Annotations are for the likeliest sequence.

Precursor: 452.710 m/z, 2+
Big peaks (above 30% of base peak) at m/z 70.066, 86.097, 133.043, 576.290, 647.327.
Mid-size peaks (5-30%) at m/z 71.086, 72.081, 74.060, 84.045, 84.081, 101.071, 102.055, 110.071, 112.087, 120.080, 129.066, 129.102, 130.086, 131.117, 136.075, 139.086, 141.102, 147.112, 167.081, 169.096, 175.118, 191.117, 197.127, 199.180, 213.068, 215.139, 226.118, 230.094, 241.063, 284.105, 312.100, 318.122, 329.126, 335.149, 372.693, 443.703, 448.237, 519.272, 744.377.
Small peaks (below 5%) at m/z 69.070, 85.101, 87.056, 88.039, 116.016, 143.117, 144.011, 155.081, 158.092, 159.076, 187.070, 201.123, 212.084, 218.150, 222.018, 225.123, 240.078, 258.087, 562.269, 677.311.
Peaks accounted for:
  86.097 imm. L/I
  70.066 imm. P
  133.043 a1
  647.327 y6
  576.290 y5
  175.118 y1
  372.693 y7²⁺
  141.102 internal PA-CO
  744.377 y7
  329.126 b3
  169.096 internal PA
  318.122 y2-NH3
  448.237 y3
  443.703 p-H2O²⁺
  101.071 internal AG-CO
  230.094 a2
  129.066 internal AG
  519.272 y4
  112.087 imm. R-NH3
  335.149 y2
  226.118 internal PAG
  158.092 y1-NH3
  258.087 b2
  240.078 b2-H2O
Match: C[Carbamidomethyl]PAGALC[Carbamidomethyl]R
Certainty: 0.99
Other contenders: none found
Modified residues: carbamidomethylation on C1 and carbamidomethylation on C7; Chemical formula: C35H61N13O11S2; Intensity explained: 60%; Backbone bonds with an ion: 7 of 7; Species: Homo sapiens

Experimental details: This one is from Homo sapiens. The sample: material: brain-derived extracellular vesicles (prefrontal cortex, post-mortem); clinical group: Alzheimer's disease; extract: enriched-large extracellular vesicles; brain dissociation enzyme: collagenase. Digest: trypsin. How were the spectra acquired? On Q Exactive, using HCD.